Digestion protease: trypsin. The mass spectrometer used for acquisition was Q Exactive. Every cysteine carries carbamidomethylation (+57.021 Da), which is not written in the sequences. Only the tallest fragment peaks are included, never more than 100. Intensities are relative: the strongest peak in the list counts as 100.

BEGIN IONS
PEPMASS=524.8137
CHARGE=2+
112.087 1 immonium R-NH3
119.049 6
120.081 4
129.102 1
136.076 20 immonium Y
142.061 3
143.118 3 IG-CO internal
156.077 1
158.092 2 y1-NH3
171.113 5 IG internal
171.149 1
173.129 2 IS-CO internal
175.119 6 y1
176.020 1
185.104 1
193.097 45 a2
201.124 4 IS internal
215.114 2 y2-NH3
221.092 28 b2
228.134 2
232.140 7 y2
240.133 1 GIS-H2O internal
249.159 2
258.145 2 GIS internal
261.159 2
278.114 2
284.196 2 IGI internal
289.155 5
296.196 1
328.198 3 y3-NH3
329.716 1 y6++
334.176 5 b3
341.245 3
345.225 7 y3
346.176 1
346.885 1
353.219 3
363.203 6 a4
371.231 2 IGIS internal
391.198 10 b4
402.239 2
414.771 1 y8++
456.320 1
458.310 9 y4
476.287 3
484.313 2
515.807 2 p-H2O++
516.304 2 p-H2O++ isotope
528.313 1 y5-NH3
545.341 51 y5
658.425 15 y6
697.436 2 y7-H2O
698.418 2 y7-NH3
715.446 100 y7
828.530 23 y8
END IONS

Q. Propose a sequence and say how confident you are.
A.
- GYIGISLLGR (0.99)

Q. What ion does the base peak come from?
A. m/z 715.446 is labelled y7, which refers to the last 7 residues (GISLLGR), charge 1+.

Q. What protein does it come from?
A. DUF2147 domain-containing protein (C7S16_0435, A0AAW9D329, Burkholderia thailandensis), residues 136 to 145.

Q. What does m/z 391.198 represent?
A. The peak at m/z 391.198 is b4: the first 4 residues (GYIG), charge 1+.

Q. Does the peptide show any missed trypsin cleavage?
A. None were missed.